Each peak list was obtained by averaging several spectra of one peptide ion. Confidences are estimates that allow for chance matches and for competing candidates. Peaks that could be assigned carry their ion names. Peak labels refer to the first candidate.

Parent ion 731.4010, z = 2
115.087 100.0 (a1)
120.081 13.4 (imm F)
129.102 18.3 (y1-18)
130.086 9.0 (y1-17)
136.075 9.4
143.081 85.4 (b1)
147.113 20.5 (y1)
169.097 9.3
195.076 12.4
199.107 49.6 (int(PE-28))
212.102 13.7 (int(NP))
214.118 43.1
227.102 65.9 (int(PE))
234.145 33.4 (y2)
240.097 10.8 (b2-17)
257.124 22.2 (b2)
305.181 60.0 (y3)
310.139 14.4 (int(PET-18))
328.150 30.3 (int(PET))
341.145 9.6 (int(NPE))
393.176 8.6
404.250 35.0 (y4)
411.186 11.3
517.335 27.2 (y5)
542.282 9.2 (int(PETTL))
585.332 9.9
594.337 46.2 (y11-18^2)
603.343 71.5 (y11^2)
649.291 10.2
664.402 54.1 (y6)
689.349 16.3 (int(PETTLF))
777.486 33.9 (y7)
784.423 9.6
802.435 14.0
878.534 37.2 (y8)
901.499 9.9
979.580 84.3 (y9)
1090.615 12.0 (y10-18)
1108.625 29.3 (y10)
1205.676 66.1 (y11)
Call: [Carbamyl]-VNPETTLFLVASK
Confidence in the match: 99%
Alternative assignments: none close
PTMs: carbamylation on the N-terminus | Formula: C66H108N16O21 | Calculated monoisotopic mass: 1460.7875 Da | Bonds covered: 12 of 12 | Protein match: Glucose-6-phosphate isomerase (pgi, P0A6T1) | Protein's organism: Escherichia coli

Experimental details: Species: Escherichia coli. The method of fragmentation was HCD.